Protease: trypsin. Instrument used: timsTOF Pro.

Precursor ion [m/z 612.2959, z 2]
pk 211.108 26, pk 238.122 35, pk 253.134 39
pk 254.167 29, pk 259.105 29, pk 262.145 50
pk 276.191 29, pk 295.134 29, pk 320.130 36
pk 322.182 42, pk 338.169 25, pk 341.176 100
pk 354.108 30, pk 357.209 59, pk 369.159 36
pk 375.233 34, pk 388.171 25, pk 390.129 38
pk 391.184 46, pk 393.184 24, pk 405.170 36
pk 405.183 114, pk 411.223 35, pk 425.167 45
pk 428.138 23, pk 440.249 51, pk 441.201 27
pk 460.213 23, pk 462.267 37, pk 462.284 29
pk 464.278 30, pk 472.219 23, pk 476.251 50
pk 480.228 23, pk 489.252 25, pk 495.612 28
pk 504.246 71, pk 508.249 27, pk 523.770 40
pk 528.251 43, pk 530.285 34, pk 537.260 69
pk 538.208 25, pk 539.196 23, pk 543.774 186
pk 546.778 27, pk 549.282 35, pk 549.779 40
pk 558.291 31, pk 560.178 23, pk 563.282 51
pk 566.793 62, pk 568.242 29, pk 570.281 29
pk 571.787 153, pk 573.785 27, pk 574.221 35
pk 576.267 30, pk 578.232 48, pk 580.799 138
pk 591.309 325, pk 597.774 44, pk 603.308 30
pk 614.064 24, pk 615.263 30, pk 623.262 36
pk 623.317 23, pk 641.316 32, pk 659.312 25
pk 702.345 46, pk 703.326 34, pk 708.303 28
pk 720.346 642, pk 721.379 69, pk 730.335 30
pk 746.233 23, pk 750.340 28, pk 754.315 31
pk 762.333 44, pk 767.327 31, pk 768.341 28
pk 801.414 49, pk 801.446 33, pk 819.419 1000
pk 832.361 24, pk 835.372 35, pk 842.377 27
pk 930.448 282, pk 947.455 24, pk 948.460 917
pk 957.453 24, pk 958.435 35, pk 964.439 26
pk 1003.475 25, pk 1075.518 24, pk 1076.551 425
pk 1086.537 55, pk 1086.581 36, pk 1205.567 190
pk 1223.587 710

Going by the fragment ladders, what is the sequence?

Charge 2+ and m/z 612.2959 put the neutral mass of the precursor at 1222.577 Da.

y ions in order from the C-terminus, measured from water plus a proton (19.018):
y? 375.233: +356.215 = a gap that this step does not resolve
y? 462.267: +87.034 = S
y? 591.309: +129.042 = E
y? 720.346: +129.037 = E
y? 819.419: +99.073 = V
y? 948.460: +129.041 = E
y? 1076.551: +128.091 = K
From the last y ion to the whole peptide (MH+): 147.03 = M(+15.99)

b ions: N-terminus first, starting mass one proton (1.007):
b? 405.183: +404.176 = a gap that this step does not resolve
b? 504.246: +99.063 = V
b? 762.333: +258.087 = perhaps E + E

Partial sequence: M[Oxidation]KEVEES(356.215 Da).

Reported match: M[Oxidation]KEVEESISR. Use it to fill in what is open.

ISR weighs 356.217, for the gap of 356.215.
Whole peptide: calculated 1222.586 Da, measured 1222.577.

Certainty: 99%
Peaks accounted for:
357.209 → KEV internal
375.233 → y3
405.183 → b3
440.249 → b4-CH4SO
462.267 → y4
476.251 → a4
504.246 → b4
591.309 → y5
702.345 → y6-H2O
703.326 → y6-NH3
720.346 → y6
762.333 → b6
801.414 → y7-H2O
819.419 → y7
930.448 → y8-H2O
948.460 → y8
1076.551 → y9
1223.587 → precursor